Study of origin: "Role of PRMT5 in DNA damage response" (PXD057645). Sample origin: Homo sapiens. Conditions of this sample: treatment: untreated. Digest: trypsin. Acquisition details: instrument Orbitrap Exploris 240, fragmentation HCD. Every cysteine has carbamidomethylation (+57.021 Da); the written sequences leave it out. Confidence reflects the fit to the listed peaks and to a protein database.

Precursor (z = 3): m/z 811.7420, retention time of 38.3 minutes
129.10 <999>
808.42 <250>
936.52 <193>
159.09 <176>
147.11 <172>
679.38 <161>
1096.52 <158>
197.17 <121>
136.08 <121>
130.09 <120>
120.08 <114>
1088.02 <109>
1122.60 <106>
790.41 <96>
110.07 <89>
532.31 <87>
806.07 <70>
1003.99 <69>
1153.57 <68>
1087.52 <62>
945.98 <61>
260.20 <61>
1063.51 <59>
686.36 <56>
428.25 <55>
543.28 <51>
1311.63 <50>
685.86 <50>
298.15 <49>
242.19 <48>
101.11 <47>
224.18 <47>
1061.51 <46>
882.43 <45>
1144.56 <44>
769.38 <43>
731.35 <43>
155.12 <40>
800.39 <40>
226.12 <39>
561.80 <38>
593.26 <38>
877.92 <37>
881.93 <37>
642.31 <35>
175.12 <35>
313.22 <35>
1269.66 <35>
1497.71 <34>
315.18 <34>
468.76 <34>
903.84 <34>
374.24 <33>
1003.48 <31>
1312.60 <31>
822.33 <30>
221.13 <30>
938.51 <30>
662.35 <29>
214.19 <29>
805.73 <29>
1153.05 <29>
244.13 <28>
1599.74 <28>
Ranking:
1. KIADDKYNDTFWKEFGTNIK [confident, 99%]
Chemical formula: C112H165N27O34 | Calculated mass: 2432.2012 Da | Error: +1.2 ppm | Bonds covered: 17 of 19 | From protein: Endoplasmin (HSP90B1, P14625)
Annotation: 129.10 [y1-H2O+] | 808.42 [y7+] | 936.52 [y8+] | 159.09 [imm. W] | 147.11 [y1+] | 679.38 [y6+] | 1096.52 [y18++] | 136.08 [imm. Y] | 130.09 [y1-NH3+] | 120.08 [imm. F] | 1088.02 [y18-NH3++] | 1122.60 [y9+] | 790.41 [y7-H2O+] | 532.31 [y5+] | 806.07 [precursor-NH3+++] | 1003.99 [y16++ 13C] | 1087.52 [b18++] | 945.98 [y15++] | 260.20 [y2+] | 1063.51 [b9+] | 686.36 [y11++ 13C] | 428.25 [b4+] | 543.28 [b5+] | 1311.63 [b11+] | 685.86 [y11++] | 242.19 [b2+] | 101.11 [a1+] | 224.18 [b2-H2O+] | 882.43 [y14++ 13C] | 1144.56 [y19-NH3++] | 731.35 [y18+++] | 800.39 [y13++] | 561.80 [y9++] | 877.92 [b14++] | 881.93 [y14++] | 313.22 [b3+] | 1269.66 [y10+] | 1497.71 [b12+] | 315.18 [int WK] | 468.76 [y8++] | 374.24 [y3+] | 1003.48 [y16++] | 662.35 [y6-NH3+] | 214.19 [a2+] | 805.73 [precursor-H2O+++] | 1153.05 [y19++] | 244.13 [int DK]